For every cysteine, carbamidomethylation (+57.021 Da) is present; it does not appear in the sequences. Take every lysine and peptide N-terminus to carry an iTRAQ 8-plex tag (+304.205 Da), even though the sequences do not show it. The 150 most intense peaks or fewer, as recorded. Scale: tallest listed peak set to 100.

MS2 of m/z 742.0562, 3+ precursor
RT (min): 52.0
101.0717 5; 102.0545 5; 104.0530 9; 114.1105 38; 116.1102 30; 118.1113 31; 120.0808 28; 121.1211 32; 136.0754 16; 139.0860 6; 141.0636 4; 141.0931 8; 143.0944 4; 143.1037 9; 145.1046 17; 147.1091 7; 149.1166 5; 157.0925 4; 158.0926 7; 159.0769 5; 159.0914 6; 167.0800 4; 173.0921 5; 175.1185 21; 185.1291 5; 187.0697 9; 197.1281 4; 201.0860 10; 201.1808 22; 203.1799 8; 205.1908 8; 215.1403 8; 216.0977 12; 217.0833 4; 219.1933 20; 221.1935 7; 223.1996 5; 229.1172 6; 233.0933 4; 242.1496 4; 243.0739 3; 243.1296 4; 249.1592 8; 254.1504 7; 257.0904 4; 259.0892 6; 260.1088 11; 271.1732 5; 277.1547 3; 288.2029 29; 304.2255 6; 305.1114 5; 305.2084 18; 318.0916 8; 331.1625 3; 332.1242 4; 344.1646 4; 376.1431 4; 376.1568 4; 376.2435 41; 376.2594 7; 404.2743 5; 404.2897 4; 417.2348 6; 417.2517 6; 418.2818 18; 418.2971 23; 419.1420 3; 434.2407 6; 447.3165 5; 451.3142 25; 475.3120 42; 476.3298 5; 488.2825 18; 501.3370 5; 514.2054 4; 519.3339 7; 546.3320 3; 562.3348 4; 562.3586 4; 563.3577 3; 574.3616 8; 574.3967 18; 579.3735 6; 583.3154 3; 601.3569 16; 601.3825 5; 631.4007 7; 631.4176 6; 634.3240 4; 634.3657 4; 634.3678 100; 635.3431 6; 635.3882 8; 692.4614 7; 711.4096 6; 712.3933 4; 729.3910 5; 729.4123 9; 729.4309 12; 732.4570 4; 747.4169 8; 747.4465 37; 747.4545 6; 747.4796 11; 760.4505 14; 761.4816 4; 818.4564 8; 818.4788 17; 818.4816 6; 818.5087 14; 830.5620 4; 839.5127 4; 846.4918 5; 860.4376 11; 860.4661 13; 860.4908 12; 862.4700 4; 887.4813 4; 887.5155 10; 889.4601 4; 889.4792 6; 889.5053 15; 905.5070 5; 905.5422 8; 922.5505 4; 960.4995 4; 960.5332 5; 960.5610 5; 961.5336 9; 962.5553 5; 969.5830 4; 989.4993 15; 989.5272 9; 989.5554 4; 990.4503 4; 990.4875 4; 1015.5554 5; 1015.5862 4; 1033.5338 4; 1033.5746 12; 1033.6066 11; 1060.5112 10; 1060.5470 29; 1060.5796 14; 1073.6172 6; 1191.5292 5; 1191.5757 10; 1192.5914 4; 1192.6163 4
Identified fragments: 101.0717 (immonium Q), 102.0545 (immonium E), 104.0530 (immonium M), 114.1105 (reporter ion), 116.1102 (reporter ion), 118.1113 (reporter ion), 121.1211 (reporter ion), 158.0926 (y1-NH3), 175.1185 (y1), 271.1732 (y2-NH3), 288.2029 (y2), 332.1242 (int. MAE), 417.2517 (y3), 418.2971 (b1), 488.2825 (y4), 501.3370 (b2-H2O), 519.3339 (b2), 601.3569 (y5), 634.3678 (b3), 711.4096 (y6-H2O), 712.3933 (y6-NH3), 729.4309 (y6), 747.4545 (b4), 818.4816 (b5), 860.4661 (y7), 887.5155 (b6-H2O), 905.5070 (b6), 989.4993 (y8), 1015.5554 (b7-H2O), 1033.5746 (b7), 1060.5470 (y9), 1191.5757 (y10)
Possible peptides:
1. LTDLASQMAEMQLAELR (secure, 99%)
Formula: C87[13C]7H162N25[15N]O31S2
Precursor error: -3.5 ppm
Bonds covered: 16 of 16
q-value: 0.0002
Further peaks fit a co-eluting peptide: AVVGEEALTSDDLLYLEFLQK, charge 4, m/z 741.16; its peaks: 451.3142 (y1), 579.3735 (y2), 692.4614 (y3), 760.4505 (b5), 960.5332 (b7), 1073.6172 (b8)

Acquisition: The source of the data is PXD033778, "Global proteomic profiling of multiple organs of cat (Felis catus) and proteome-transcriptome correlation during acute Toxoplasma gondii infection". Source species: Felis catus. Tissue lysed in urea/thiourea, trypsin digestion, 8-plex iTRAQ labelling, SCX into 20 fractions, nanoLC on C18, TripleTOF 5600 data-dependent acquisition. Experimental condition: time: 7 days post-infection. Proteins were digested with trypsin. Data acquired on TripleTOF 5600.